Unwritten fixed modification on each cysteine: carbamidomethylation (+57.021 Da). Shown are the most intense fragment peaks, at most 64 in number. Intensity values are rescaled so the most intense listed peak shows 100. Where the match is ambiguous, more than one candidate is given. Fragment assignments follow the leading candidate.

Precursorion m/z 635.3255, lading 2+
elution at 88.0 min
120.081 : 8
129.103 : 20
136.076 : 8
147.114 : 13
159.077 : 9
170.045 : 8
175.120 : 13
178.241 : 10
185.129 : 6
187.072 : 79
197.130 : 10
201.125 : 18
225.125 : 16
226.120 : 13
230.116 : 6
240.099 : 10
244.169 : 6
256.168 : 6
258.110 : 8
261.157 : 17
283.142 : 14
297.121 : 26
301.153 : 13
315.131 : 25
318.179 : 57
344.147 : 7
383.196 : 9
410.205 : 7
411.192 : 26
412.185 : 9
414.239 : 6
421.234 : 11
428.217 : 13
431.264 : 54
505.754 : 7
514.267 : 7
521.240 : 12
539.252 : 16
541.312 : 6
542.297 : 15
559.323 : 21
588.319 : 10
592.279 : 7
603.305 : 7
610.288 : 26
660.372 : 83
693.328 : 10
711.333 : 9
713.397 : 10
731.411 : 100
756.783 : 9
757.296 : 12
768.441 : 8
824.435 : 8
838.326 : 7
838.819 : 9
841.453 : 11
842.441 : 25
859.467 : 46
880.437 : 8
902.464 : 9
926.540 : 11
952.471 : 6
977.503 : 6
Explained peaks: y1 at 147.114; y2 at 261.157; y3 at 318.179; y4 at 431.264; y5 at 559.323; y6 at 660.372; y7 at 731.411; y8 at 859.467; b2 at 225.125; b4 at 411.192; b5 at 539.252; b6 at 610.288; b7 at 711.333; b9 at 952.471; y1-H2O at 129.103; y3-NH3 at 301.153; y4-NH3 at 414.239; y5-NH3 at 542.297; y7-H2O at 713.397; y8-H2O at 841.453; y8-NH3 at 842.441; y8-H2O^2 at 421.234; y10-H2O^2 at 514.267; b5-H2O at 521.240; b6-H2O at 592.279; b7-H2O at 693.328; a2 at 197.130; a4 at 383.196; internal-GE-CO at 159.077; internal-GE at 187.072; internal-TQ at 230.116; internal-EQ-H2O at 240.099; internal-EQ at 258.110; internal-GEQ-H2O at 297.121; internal-GEQ at 315.131; internal-LGEQ at 428.217
Peptide candidates: {"[-17.0265]-QLGEQATQLGNK": "confident"}
Elemental formula: C53H88N16O20; Calculated mass: 1268.6361 Da; Error: +0.3 ppm; Bond coverage: 9 of 11; Protein match: Calcium-transporting ATPase (mca-3, O76832); Organism: Caenorhabditis elegans; Precursor neutral mass: 1268.636 Da; Order taken from the database: Q1-L2, G3-E4

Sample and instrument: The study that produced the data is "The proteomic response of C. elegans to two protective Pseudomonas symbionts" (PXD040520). Taxonomy: Caenorhabditis elegans. About 1,500 worms per replicate were lysed with SDS/guanidinium buffer, sonicated with glass beads, reduced, alkylated and digested by SP3. Label-free DDA HCD nanoLC-MS/MS used a 2 h gradient on a 50 cm C18 column with an Orbitrap Fusion Lumos. Recorded for this sample: material: whole body; genotype: wild type; treatment: Pseudomonas lurida MYb11; time: 12 h post L4 (young adult); medium: peptone-free medium plates. Proteins were proteolysed with trypsin. Mass spectrometer: Orbitrap Fusion Lumos. Fragmentation method: HCD.